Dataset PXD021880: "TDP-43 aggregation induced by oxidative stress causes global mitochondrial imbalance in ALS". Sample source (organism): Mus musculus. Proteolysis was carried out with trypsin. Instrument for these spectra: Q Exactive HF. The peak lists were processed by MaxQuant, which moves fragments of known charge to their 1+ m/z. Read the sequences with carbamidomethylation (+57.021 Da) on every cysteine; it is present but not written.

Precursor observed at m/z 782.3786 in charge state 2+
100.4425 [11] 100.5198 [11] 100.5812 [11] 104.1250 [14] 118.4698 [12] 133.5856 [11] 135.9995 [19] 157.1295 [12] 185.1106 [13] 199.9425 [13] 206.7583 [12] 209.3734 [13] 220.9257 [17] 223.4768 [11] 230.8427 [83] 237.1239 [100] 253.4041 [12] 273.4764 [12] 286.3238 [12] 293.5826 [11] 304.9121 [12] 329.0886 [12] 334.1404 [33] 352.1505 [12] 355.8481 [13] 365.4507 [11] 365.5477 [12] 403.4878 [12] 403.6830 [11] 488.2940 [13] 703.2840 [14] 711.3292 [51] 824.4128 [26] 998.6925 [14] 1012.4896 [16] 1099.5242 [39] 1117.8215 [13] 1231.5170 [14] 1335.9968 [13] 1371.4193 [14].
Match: TYSLSSTLSSSSSTR (0.90)
Modified residues: none; Molecular formula: C63H106N18O28; Calculated monoisotopic mass: 1562.7424 Da; Mass error: +0.2 ppm; Matched intensity: 36%; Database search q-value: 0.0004; Taxon: Mus musculus; Neutral mass: 1562.743 Da
Peaks accounted for: a2 (237.1239), b3-H2O (334.1404), b3 (352.1505), y7 (711.3292), y8 (824.4128), y10 (1012.4896), y11 (1099.5242)